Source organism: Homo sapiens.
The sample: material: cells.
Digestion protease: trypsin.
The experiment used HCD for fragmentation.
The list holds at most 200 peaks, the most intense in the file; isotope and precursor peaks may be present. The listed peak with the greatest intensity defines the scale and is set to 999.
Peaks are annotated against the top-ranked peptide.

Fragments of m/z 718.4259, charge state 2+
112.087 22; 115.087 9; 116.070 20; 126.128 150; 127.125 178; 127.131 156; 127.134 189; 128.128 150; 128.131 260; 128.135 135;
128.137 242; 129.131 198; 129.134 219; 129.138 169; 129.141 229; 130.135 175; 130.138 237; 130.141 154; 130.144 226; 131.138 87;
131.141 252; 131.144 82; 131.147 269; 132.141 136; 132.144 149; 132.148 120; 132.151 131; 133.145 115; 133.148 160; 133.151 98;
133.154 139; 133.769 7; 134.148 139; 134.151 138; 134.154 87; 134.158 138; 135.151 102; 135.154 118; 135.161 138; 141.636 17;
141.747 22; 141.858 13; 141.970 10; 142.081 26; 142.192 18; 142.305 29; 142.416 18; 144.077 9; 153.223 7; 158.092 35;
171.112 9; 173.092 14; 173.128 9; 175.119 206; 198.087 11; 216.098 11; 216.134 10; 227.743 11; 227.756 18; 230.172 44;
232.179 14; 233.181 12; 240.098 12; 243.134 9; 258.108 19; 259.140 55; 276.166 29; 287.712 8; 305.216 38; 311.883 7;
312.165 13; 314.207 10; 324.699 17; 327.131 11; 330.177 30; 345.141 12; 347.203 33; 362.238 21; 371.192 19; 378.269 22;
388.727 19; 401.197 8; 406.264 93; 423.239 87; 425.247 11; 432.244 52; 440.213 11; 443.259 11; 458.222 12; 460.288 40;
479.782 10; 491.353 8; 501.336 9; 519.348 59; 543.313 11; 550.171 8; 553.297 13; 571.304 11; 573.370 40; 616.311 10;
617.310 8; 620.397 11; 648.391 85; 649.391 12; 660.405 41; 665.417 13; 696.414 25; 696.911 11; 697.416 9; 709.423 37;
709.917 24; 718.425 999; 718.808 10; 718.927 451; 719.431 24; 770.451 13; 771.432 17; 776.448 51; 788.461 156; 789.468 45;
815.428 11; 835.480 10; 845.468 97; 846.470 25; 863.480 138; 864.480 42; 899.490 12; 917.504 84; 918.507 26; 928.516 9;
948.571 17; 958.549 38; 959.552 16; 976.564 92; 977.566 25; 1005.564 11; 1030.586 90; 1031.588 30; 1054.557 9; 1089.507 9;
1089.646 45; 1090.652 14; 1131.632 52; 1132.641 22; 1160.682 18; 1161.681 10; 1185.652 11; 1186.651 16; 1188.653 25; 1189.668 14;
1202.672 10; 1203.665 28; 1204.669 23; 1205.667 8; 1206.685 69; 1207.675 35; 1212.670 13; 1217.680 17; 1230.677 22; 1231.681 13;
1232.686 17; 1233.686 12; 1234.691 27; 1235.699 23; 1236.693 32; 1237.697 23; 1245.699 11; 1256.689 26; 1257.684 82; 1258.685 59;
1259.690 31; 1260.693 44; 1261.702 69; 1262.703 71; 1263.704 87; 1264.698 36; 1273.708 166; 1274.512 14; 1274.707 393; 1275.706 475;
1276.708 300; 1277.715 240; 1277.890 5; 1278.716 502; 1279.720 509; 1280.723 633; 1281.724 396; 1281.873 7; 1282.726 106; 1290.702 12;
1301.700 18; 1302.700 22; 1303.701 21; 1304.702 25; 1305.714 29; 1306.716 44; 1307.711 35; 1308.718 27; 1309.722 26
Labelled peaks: 112.087 -> immonium R-NH3, 126.128 -> reporter ion, 127.125 -> reporter ion, 127.131 -> reporter ion, 127.134 -> reporter ion, 128.128 -> reporter ion, 128.131 -> reporter ion, 128.135 -> reporter ion, 128.137 -> reporter ion, 129.131 -> reporter ion, 129.134 -> reporter ion, 129.138 -> reporter ion, 129.141 -> reporter ion, 130.135 -> reporter ion, 130.138 -> reporter ion, 130.141 -> reporter ion, 130.144 -> reporter ion, 131.138 -> reporter ion, 131.141 -> reporter ion, 131.144 -> reporter ion, 131.147 -> reporter ion, 132.141 -> reporter ion, 132.144 -> reporter ion, 132.148 -> reporter ion, 132.151 -> reporter ion, 133.145 -> reporter ion, 133.148 -> reporter ion, 133.151 -> reporter ion, 133.154 -> reporter ion, 134.148 -> reporter ion, 134.151 -> reporter ion, 134.154 -> reporter ion, 134.158 -> reporter ion, 135.151 -> reporter ion, 135.154 -> reporter ion, 135.161 -> reporter ion, 158.092 -> y1-NH3+, 175.119 -> y1+, 259.140 -> y2-NH3+, 276.166 -> y2+, 305.216 -> intact tag, 314.207 -> int SLL, 327.131 -> int EQS-H2O, 330.177 -> y3-NH3+, 345.141 -> int EQS, 347.203 -> y3+, 371.192 -> int IEQ, 378.269 -> a1+, 406.264 -> b1+, 443.259 -> y4-NH3+, 458.222 -> int IEQS, 460.288 -> y4+, 491.353 -> a2+, 501.336 -> b2-H2O+, 519.348 -> b2+, 573.370 -> y5+, 620.397 -> a3+, 648.391 -> b3+, 649.391 -> b3+ isotope, 660.405 -> y6+, 709.423 -> precursor-H2O++, 718.425 -> precursor++, 718.927 -> precursor++ isotope, 719.431 -> precursor++ 2nd isotope, 770.451 -> y7-H2O+, 771.432 -> y7-NH3+, 776.448 -> b4+, 788.461 -> y7+, 789.468 -> y7+ isotope, 835.480 -> a5+, 845.468 -> b5-H2O+, 846.470 -> b5-H2O+ isotope, 863.480 -> b5+, 864.480 -> b5+ isotope, 899.490 -> y8-H2O+, 917.504 -> y8+, 918.507 -> y8+ isotope, 948.571 -> a6+, 958.549 -> b6-H2O+, 959.552 -> b6-H2O+ isotope, 976.564 -> b6+, 977.566 -> b6+ isotope, 1030.586 -> y9+, 1031.588 -> y9+ isotope, 1089.646 -> b7+, 1090.652 -> b7+ isotope, 1160.682 -> b8+, 1161.681 -> b8+ isotope
Rank 1: [+304.2071]-TIEQSLLATR 99%
Precursor error: +0.4 ppm; Protein's organism: Homo sapiens; Precursor neutral mass: 1434.837 Da